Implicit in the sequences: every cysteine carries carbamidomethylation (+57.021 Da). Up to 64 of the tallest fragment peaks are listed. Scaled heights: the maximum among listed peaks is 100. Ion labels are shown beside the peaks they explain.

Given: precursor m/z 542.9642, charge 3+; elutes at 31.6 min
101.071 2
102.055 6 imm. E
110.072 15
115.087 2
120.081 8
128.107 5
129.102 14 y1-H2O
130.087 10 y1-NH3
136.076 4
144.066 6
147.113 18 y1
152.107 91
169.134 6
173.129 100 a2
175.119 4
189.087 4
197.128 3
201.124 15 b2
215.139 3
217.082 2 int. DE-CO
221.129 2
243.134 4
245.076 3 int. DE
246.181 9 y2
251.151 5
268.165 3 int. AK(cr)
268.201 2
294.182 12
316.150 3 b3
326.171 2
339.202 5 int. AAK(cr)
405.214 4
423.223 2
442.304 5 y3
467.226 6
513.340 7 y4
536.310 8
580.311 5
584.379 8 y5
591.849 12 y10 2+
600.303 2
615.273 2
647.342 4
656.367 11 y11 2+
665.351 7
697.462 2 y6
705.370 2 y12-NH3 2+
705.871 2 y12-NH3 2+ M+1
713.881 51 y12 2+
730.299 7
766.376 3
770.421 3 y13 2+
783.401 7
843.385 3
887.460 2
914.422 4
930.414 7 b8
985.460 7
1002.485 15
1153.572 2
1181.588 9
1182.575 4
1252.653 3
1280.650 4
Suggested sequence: SLDEVRDDIAAK(cr)VK, secure, 99%
Molecular formula: C70H119N19O25; Explained intensity: 50%; Backbone bonds with an ion: 10 of 13; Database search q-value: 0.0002; From protein: Periplasmic chaperone PpiD (ppiD, P0ADY1)

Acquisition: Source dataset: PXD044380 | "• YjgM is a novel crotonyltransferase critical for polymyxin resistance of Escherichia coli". The biological source of the sample is Escherichia coli. Protein digestion was performed with trypsin. Fragmentation was carried out by HCD, with Q Exactive as the instrument.